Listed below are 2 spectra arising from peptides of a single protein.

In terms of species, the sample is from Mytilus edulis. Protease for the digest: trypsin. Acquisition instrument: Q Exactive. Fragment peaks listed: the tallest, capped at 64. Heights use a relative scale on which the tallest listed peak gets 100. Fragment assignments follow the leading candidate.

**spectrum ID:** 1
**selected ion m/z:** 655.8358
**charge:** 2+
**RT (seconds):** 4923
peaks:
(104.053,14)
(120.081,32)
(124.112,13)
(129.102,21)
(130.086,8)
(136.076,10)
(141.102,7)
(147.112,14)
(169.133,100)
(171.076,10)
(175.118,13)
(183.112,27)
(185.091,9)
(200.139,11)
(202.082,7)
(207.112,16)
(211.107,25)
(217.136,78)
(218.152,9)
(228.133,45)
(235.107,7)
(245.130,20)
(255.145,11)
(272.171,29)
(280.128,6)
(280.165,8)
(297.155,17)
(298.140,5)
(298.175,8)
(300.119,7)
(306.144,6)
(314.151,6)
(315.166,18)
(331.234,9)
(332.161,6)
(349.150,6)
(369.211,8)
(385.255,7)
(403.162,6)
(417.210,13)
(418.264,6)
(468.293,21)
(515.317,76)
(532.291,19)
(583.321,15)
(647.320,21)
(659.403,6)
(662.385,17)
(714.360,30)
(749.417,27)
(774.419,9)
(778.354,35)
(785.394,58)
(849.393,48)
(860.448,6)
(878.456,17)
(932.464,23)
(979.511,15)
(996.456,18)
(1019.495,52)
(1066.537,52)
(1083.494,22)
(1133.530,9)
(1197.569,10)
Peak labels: y1 +K 147.112; y2 +A 218.152; y3 +L 331.234; y4 +S 418.264; y5 +P 515.317; y6 +F 662.385; y7 +S 749.417; y8 +E 878.456; y9 +T 979.511; y10 +S 1066.537; y11 +M 1197.569; b2 +LM 245.130; b3 +S 332.161; y1-H2O 129.102; y1-NH3 130.086; y2-H2O 200.139; y8-H2O 860.448; b3-H2O 314.151; a2 217.136; precursor-NH3 2+ 647.320; internal PSL-H2O 280.165; internal PSL 298.175; internal PSLA 369.211; immonium M 104.053; immonium F 120.081
Best hit: LMSTESFPSLAK 99%
Probably co-isolated: LNSFAMDM[Oxidation]IPR, charge 2, m/z 655.81; its peaks: y1 175.118; b2 228.133; y2 272.171; b3 315.166; y3 385.255; y4 532.291; y6 778.354; y7 849.393; y8 996.456; y9 1083.494

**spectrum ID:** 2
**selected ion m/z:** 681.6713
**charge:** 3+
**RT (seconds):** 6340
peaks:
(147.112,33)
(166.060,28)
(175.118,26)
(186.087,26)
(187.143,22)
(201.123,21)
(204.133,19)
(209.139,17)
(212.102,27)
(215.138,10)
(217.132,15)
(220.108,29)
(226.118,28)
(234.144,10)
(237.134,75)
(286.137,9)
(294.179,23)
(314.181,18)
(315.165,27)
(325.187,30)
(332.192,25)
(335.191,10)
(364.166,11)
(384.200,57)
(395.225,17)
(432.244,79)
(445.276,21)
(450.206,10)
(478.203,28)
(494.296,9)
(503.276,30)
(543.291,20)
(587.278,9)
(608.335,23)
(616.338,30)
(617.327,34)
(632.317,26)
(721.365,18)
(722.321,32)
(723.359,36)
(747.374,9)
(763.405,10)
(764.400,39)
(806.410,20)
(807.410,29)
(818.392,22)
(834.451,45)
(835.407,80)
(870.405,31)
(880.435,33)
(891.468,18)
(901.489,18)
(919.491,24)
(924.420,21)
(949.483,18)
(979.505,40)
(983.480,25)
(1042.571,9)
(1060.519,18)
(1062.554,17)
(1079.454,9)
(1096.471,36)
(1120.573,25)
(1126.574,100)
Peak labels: y1 +K 147.112; y2 +G 204.133; y3 +Q 332.192; y4 +I 445.276; y5 +Y 608.335; y6 +D 723.359; y7 +M[Oxidation] 870.405; y8 +L 983.480; b2 +NP 212.102; b4 +EH 478.203; b6 +PF 722.321; b7 +L 835.407; b9 +PQ 1060.519; y3-H2O 314.181; y3-NH3 315.165; y8-CH4SO 919.491; a4 450.206; a7 807.410; internal PEHPFL 721.365
Best hit: NPEHPFLPQLM[Oxidation]DYIQGK 99%

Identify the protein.
Small ribosomal subunit protein mS39 (MEDL_55204, A0A8S3UPG8).

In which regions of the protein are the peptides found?
NPEHPFLPQLMDYIQGK (334-350), LMSTESFPSLAK (589-600).

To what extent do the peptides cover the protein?
Out of 619 residues, 29; that is 5%.